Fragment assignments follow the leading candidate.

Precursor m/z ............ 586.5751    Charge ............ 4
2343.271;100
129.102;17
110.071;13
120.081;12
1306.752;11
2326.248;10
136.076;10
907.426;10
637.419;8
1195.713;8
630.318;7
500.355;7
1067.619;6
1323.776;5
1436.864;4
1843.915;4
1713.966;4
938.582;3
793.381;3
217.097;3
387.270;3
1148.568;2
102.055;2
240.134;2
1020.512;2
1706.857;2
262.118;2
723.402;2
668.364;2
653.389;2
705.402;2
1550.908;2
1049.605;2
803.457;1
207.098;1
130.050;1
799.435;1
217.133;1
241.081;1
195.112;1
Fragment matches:
  387.270 y3 +VLR
  500.355 y4 +L
  637.419 y5 +H
  938.582 y8 +STL
  1067.619 y9 +E
  1195.713 y10 +K
  1323.776 y11 +Q
  1436.864 y12 +I
  1550.908 y13 +N
  1713.966 y14 +Y
  630.318 b6
  793.381 b7 +Y
  907.426 b8 +N
  1020.512 b9 +I
  1148.568 b10 +Q
  1706.857 b15
  1843.915 b16 +H
  1049.605 y9-18
  1306.752 y11-17
  653.389 y11-18(2+)
  2343.271 precursor
  102.055 Imm-E
  110.071 Imm-H
  136.076 Imm-Y
Putative peptide: GRTLSDYNIQKESTLHLVLR
Reliability: secure, 99%
PTMs: none | Chemical formula: C102H171N31O32 | Calculated mass: 2342.2706 Da | Bond coverage: 10 of 19 | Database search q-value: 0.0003 | Order taken from the database: G1-D6, S13-L15, V18-R20

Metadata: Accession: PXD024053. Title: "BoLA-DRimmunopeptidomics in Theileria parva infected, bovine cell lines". Taxonomy: Bos taurus. These are peptides measured without any protease digest.